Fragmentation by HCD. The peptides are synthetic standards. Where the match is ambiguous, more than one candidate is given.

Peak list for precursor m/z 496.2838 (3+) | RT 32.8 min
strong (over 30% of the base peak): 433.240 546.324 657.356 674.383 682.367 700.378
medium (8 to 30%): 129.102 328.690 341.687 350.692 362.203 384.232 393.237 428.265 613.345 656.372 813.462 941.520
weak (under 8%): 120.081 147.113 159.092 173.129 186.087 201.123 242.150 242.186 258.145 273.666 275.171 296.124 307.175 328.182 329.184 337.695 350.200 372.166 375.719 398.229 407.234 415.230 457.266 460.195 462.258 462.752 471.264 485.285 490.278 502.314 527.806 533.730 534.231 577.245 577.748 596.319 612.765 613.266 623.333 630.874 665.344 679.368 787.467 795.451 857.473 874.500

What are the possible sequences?
KLWGQSIQLASQK
Conf.: 0.99
Other candidates: none close

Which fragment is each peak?
m/z 129.102: y(1)-H2O
m/z 147.113: y(1)
m/z 159.092: Imm-W
m/z 173.129: internal SI-CO
m/z 186.087: internal GQ
m/z 201.123: internal SI
m/z 242.150: internal IQ
m/z 242.186: b(2)
m/z 258.145: y(2)-NH3
m/z 273.666: y(5)^2
m/z 275.171: y(2)
m/z 307.175: b(5)^2
m/z 328.690: y(6)-H2O^2
m/z 329.184: y(6)-NH3^2
m/z 337.695: y(6)^2
m/z 341.687: b(6)-H2O^2
m/z 350.692: b(6)^2
m/z 362.203: y(3)
m/z 372.166: internal WGQ
m/z 398.229: b(7)-H2O^2
m/z 407.234: b(7)^2
m/z 415.230: y(4)-H2O
m/z 428.265: b(3)
m/z 433.240: y(4)
m/z 462.258: b(8)-H2O^2
m/z 462.752: b(8)-NH3^2
m/z 471.264: b(8)^2
m/z 485.285: b(4)
m/z 490.278: p-H2O^3
m/z 527.806: b(9)^2
m/z 546.324: y(5)
m/z 596.319: b(5)-NH3
m/z 613.345: b(5)
m/z 623.333: y(11)^2
m/z 656.372: y(6)-H2O
m/z 657.356: y(6)-NH3
m/z 674.383: y(6)
m/z 682.367: b(6)-H2O
m/z 700.378: b(6)
m/z 787.467: y(7)
m/z 795.451: b(7)-H2O
m/z 813.462: b(7)
m/z 857.473: y(8)-NH3
m/z 874.500: y(8)
m/z 941.520: b(8)

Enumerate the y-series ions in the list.
y1, y2, y3, y4, y5, y6, y7, y8 and y11.

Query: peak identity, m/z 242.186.
The peak at m/z 242.186 comes from b(2), that is, the first 2 residues (KL), charge 1+.